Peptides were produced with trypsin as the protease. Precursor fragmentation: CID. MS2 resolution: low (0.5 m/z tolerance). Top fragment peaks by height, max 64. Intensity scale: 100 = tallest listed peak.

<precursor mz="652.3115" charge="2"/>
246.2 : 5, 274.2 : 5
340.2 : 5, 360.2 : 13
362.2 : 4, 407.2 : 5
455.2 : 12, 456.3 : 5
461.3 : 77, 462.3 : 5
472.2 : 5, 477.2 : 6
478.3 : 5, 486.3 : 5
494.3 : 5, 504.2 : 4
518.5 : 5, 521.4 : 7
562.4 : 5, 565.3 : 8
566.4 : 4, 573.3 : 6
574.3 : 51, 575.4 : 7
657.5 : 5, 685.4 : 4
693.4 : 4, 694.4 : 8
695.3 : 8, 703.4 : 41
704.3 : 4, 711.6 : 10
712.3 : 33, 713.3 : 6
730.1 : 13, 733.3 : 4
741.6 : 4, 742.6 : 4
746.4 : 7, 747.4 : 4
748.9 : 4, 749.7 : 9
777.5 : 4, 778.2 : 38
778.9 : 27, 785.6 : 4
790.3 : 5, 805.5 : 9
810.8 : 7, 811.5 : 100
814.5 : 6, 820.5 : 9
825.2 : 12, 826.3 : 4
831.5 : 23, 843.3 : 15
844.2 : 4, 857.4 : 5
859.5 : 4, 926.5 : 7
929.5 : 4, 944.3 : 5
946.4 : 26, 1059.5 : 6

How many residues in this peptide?
The peptide is 11 residues long.

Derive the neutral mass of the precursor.
The m/z less the proton mass (1.00728), all multiplied by 2, is 1302.608 Da.

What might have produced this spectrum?
EDIDQEITNAR, confident

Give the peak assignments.
- y2, 246.2
- b3-H2O, 340.2
- y3, 360.2
- b4-H2O, 455.2
- b4-H2O 13C, 456.3
- y4, 461.3
- y4 13C, 462.3
- a5, 573.3
- y5, 574.3
- y5 13C, 575.4
- y6-H2O, 685.4
- y6, 703.4
- y6 13C, 704.3
- b6-H2O, 712.3
- y7-NH3, 814.5
- y7, 831.5
- b7, 843.3
- b7 13C, 844.2
- b8-H2O, 926.5
- y8-NH3, 929.5
- y8, 946.4
- y9, 1059.5

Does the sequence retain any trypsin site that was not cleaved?
There are none.

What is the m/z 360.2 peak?
The ion y3 accounts for m/z 360.2: the last 3 residues (NAR), charge 1+.

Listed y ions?
y2, y3, y4, y5, y6, y7, y8 and y9.

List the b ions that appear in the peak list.
b7.